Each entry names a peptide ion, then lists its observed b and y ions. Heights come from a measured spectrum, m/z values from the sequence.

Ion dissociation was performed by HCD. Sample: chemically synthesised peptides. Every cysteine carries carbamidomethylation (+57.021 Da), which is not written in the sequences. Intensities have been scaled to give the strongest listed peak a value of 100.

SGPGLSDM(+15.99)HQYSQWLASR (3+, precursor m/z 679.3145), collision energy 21
145.06 5 b2
299.14 16 b4
333.19 11 y3
412.22 32 b5
446.27 11 y4
595.25 11 b11++
702.80 11 b13++
711.83 16 y11++
769.35 16 y12++
812.86 100 y13++
847.44 11 y7
869.40 21 y14++
897.92 32 y15++
946.44 21 y16++
1010.51 5 y8

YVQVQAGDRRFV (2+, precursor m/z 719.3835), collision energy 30
263.14 11 b2
391.20 45 b3
421.26 7 y3
490.27 13 b4
524.29 6 y9++
577.36 100 y4
587.31 26 b10++
588.32 13 y10++
618.32 8 b5
637.85 4 y11++
660.84 11 b11++
689.36 10 b6
861.41 24 b8
948.50 3 y8
1017.51 5 b9

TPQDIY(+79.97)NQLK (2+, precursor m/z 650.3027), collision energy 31
147.11 15 y1
199.11 15 b2
260.20 9 y2
327.17 2 b3
388.26 3 y3
429.71 5 y6++
442.19 13 b4
502.30 8 y4
551.25 5 y8++
555.28 7 b5
599.78 100 y9++
745.33 31 y5
798.31 3 b6
858.41 20 y6
912.35 2 b7
973.44 51 y7
1040.41 4 b8
1101.50 6 y8
1198.55 2 y9

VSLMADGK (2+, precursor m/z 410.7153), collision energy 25
147.11 5 y1
187.11 31 b2
204.13 16 y2
300.19 3 b3
317.67 7 y6++
319.16 8 y3
361.18 2 y7++
390.20 22 y4
521.24 47 y5
617.30 10 b6
634.32 81 y6
721.35 100 y7

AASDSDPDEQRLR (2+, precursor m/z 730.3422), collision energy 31
175.12 3 y1
457.25 100 y7++
547.20 4 b6
558.28 17 y9++
572.36 4 y4
659.31 2 y11++
701.41 4 y5
759.28 2 b8
913.48 6 y7

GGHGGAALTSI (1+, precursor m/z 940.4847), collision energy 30
252.11 28 b3
309.13 16 b4
437.19 69 b6
508.23 100 b7
621.31 72 b8
722.36 41 b9
809.39 14 b10

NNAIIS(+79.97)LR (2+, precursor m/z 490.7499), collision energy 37
175.12 92 y1
229.09 100 b2
288.20 45 y2
300.13 58 b3
455.20 12 y3
568.29 6 y4
681.37 9 y5

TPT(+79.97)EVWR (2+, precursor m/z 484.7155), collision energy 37
175.12 54 y1
199.11 33 b2
361.20 47 y2
380.12 4 b3
434.19 33 y6++
460.27 74 y3
509.16 3 b4
589.31 100 y4

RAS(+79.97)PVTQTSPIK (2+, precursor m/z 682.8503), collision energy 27
147.11 22 y1
228.15 17 b2
357.25 34 y3
395.14 17 b3
444.28 12 y4
545.33 7 y5
591.27 8 b5
692.31 3 b6
774.44 14 y7
820.37 3 b7
970.56 100 y9
1008.45 10 b9
1137.56 7 y10
1218.59 19 b11

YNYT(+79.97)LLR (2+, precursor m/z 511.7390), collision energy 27
175.12 28 y1
278.11 100 b2
288.20 33 y2
373.19 7 y5++
401.29 36 y3
430.21 11 y6++
441.18 6 b3
582.30 12 y4
745.36 57 y5
859.41 55 y6